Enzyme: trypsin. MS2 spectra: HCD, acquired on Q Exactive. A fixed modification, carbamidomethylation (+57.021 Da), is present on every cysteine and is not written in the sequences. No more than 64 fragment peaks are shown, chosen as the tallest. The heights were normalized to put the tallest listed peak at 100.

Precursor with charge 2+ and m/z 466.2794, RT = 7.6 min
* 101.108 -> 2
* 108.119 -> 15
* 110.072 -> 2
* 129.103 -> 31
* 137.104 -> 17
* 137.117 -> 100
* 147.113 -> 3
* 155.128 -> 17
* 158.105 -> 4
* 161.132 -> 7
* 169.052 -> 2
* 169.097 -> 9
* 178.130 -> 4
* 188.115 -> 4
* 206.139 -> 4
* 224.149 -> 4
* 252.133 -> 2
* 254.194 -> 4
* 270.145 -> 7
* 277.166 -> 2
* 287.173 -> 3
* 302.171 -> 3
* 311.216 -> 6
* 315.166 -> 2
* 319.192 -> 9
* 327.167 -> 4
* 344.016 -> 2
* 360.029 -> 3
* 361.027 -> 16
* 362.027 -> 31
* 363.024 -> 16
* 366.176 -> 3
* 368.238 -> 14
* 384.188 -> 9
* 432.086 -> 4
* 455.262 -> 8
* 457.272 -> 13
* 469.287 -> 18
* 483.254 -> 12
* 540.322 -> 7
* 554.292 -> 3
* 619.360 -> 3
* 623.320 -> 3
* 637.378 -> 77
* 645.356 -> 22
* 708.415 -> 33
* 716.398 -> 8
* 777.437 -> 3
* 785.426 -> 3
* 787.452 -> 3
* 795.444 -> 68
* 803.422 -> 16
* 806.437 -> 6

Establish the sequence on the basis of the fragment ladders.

Neutral precursor mass: 930.544 Da, from m/z 466.2794 at charge 2+.

y ions: C-terminus first, starting mass water plus a proton (19.018):
y1 155.128: +136.110 = K(+8.01)
y2 254.194: +99.066 = V
y3 311.216: +57.022 = G
y4 368.238: +57.022 = G
y5 469.287: +101.049 = T
y6 540.322: +71.035 = A
y7 637.378: +97.056 = P
y8 708.415: +71.037 = A
y9 795.444: +87.029 = S
Mass difference, last y ion to MH+: 136.11 = K(+8.01)

The b ions, taken from the N-terminus, build up from a proton (1.007):
b 224.149: +223.142 = an unassigned stretch
b 777.437: +553.288 = an unassigned stretch
The gap from the last b ion to the whole peptide (MH+, less water) is 136.10, which corresponds to K(+8.01)

Spectrum assigned to K[Label:13C(6)15N(2)]SAPATGGVK[Label:13C(6)15N(2)] (calc. 930.547 Da).

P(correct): 99%
Labelled peaks: 137.117 y1-H2O | 637.378 y7 | 795.444 y9 | 708.415 y8 | 469.287 y5 | 155.128 y1 | 368.238 y4 | 457.272 precursor-H2O(2+) | 483.254 int PATGGV | 384.188 int PATGG | 319.192 y7(2+) | 169.097 int AP | 270.145 int PAT | 540.322 y6 | 311.216 y3 | 224.149 b2 | 327.167 int SAPA | 254.194 y2 | 206.139 b2-H2O | 619.360 y7-H2O | 302.171 b7-H2O(2+) | 777.437 b9 | 315.166 int TGGV | 252.133 int PAT-H2O